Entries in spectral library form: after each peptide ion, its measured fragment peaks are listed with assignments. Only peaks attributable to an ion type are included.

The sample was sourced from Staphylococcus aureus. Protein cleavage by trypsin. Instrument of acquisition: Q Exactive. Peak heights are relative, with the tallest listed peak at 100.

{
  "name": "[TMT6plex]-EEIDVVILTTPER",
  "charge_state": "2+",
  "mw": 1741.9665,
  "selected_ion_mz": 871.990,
  "masses": [112.087, 175.119, 227.103, 230.170, 331.217, 359.212, 384.187, 401.214, 460.260, 488.254, 502.263, 601.339, 603.309, 716.363, 815.434, 829.478, 914.502, 928.545, 1140.671, 1142.639, 1255.729, 1384.764],
  "heights": [11, 67, 15, 100, 25, 45, 45, 26, 19, 64, 11, 19, 14, 88, 62, 16, 83, 17, 13, 19, 13, 10],
  "ann": ["R-NH3 immonium", "y1", "int. PE", "intact tag", "a1", "b1", "y3-NH3", "y3", "a2", "b2", "y4", "b3", "y5", "b4", "b5", "y7", "b6", "y8", "b8", "y10", "y11", "y12"]
}
Match confidence: confident, 99%

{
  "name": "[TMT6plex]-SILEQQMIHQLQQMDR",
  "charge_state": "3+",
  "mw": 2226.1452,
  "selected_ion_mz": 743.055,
  "masses": [101.071, 102.054, 104.053, 110.071, 175.119, 230.170, 257.124, 266.124, 317.202, 379.208, 421.186, 430.286, 543.369, 549.244, 644.417, 672.411, 677.302, 772.475, 790.386, 800.470, 900.434, 900.534, 901.420, 918.444, 928.528, 1055.504, 1059.569, 1168.587, 1172.653, 1299.628, 1309.713, 1437.769],
  "heights": [38, 17, 23, 93, 53, 14, 12, 17, 13, 8, 8, 38, 78, 11, 8, 100, 21, 8, 55, 63, 9, 11, 18, 62, 84, 92, 49, 22, 21, 11, 10, 12],
  "ann": ["Q immonium", "E immonium", "M immonium", "H immonium", "y1", "intact tag", "int. QQ", "int. HQ", "b1", "int. IHQ", "y3", "b2", "b3", "y4", "a4", "b4", "y5", "a5", "y6", "b5", "y7-H2O", "a6", "y7-NH3", "y7", "b6", "y8", "b7", "y9", "b8", "y10", "b9", "b10"]
}
Match confidence: confident, 99%

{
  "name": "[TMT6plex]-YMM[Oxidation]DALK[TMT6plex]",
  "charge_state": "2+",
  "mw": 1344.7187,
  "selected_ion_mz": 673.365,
  "masses": [136.076, 230.170, 365.238, 376.276, 393.233, 489.360, 496.280, 524.274, 560.397, 641.367, 675.424, 722.338, 758.464, 793.374, 889.501, 906.459],
  "heights": [5, 100, 37, 42, 35, 10, 5, 15, 41, 85, 12, 28, 11, 12, 13, 7],
  "ann": ["Y immonium", "intact tag", "a1", "y1", "b1", "y2", "a2", "b2", "y3", "precursor-CH4SO^2", "y4", "b4-CH4SO", "y5-CH4SO", "b5-CH4SO", "y6-CH4SO", "b6-CH4SO"]
}
Match confidence: confident, 98%